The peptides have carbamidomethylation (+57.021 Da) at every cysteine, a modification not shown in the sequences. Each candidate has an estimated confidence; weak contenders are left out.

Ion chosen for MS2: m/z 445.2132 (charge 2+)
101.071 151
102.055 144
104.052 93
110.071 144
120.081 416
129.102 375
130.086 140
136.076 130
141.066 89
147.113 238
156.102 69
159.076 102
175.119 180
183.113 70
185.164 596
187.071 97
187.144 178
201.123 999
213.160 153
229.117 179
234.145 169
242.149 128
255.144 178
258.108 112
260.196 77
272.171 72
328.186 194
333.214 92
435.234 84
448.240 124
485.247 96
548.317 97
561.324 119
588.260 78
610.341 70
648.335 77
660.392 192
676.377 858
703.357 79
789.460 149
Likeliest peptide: ADAFFYR (good, 95%)
Theoretical neutral mass: 888.4130 Da; Precursor error: -1.3 ppm; Neutral mass: 888.412 Da; Order taken from the database: A1-D2, F5-Y6
Peak assignments: 175.119: y1 +R; 485.247: y3 +FY; 703.357: y5 +AF; 187.071: b2 +AD; 258.108: b3 +A; 159.076: a2; 120.081: immonium F; 136.076: immonium Y
Likely interfering peptide: DIVIDVSK (2+, m/z 444.76): 147.113: y1; 229.117: b2; 234.145: y2; 328.186: b3; 333.214: y3; 448.240: y4; 561.324: y5; 660.392: y6

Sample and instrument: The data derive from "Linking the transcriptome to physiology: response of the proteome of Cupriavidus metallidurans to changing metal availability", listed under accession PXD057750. The biological source of the sample is Cupriavidus metallidurans CH34. Sample details: medium: Tris-buffered mineral salt medium with sodium gluconate. Enzyme: trypsin. Peptides were fragmented with HCD and the spectra were recorded on Orbitrap Exploris 480.